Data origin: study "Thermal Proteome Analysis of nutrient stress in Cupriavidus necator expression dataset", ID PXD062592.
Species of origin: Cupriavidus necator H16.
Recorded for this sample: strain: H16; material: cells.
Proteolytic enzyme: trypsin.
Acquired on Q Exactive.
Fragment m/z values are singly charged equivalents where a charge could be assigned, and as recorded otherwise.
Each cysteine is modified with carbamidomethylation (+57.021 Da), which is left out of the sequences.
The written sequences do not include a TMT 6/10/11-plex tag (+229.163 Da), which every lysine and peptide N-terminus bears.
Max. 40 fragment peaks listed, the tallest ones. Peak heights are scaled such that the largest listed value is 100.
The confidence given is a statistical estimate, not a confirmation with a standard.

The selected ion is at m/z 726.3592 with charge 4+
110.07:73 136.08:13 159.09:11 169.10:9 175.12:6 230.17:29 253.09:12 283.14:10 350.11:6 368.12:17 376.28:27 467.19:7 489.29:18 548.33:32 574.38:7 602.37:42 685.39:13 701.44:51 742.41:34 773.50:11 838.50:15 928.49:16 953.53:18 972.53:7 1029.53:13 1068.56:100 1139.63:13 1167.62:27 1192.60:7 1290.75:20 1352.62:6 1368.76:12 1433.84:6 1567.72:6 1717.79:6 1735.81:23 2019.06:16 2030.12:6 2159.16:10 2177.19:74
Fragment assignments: 376.28 -> y1 +K, 548.33 -> y3 +GD, 685.39 -> y4 +H, 742.41 -> y5 +G, 928.49 -> y6 +W, 1029.53 -> y7 +T, 1192.60 -> y8 +Y, 1352.62 -> y9 +C, 1567.72 -> y11 +NT, 1735.81 -> y13 +PA, 489.29 -> b3 +AST, 602.37 -> b4 +L, 701.44 -> b5 +V, 838.50 -> b6 +H, 953.53 -> b7 +D, 1068.56 -> b8 +D, 1167.62 -> b9 +V, 1717.79 -> y13-H2O, 574.38 -> a4, 1139.63 -> a9, 169.10 -> int PA, 253.09 -> int HD, 283.14 -> int PAN, 368.12 -> int HDD, 467.19 -> int VHDD, 110.07 -> imm H, 136.08 -> imm Y, 159.09 -> imm W, 230.17 -> intact tag
Match: ASTLVHDDVPANTCYTWGHGDK (almost certain, 99%)
Mods: only the fixed ones
Molecular formula: C121[13C]8H194N32[15N]2O40S
Monoisotopic mass: 2901.4121 Da
Matched intensity: 79%
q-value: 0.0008
Source protein: Aerobic-type carbon monoxide dehydrogenase homolog, large subunit (coxL1, Q0KEI3)
Species: Cupriavidus necator